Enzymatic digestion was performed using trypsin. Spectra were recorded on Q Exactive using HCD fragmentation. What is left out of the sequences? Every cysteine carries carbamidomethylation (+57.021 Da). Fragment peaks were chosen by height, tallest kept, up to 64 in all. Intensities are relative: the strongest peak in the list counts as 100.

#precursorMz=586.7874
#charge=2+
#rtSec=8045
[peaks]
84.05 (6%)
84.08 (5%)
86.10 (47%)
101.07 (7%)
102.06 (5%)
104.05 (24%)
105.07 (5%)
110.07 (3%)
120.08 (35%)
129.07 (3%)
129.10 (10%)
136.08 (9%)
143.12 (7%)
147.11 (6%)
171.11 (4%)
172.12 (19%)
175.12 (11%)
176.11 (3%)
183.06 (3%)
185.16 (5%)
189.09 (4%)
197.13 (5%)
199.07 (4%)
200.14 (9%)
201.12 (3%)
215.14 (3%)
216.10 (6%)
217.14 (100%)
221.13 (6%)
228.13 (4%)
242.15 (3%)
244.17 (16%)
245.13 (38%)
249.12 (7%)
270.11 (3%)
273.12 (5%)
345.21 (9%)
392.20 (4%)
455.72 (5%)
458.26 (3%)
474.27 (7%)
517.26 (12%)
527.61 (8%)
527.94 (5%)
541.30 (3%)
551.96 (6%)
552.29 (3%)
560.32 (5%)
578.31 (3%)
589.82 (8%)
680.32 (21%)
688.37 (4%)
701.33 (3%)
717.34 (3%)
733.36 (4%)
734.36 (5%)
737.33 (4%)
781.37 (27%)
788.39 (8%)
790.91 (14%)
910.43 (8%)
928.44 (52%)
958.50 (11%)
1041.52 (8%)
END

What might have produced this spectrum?
MLFTYGDTPK 99%

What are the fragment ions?
147.11 (y(1)) | 244.17 (y(2)) | 345.21 (y(3)) | 517.26 (y(5)) | 680.32 (y(6)) | 781.37 (y(7)) | 928.44 (y(8)) | 1041.52 (y(9)) | 245.13 (b(2)) | 392.20 (b(3)) | 129.10 (y(1)-18) | 910.43 (y(8)-18) | 455.72 (y(8)-18^2) | 217.14 (a(2)) | 221.13 (internal-FT-28) | 249.12 (internal-FT) | 84.08 (immonium K-17) | 86.10 (immonium L/I) | 104.05 (immonium M) | 120.08 (immonium F) | 136.08 (immonium Y)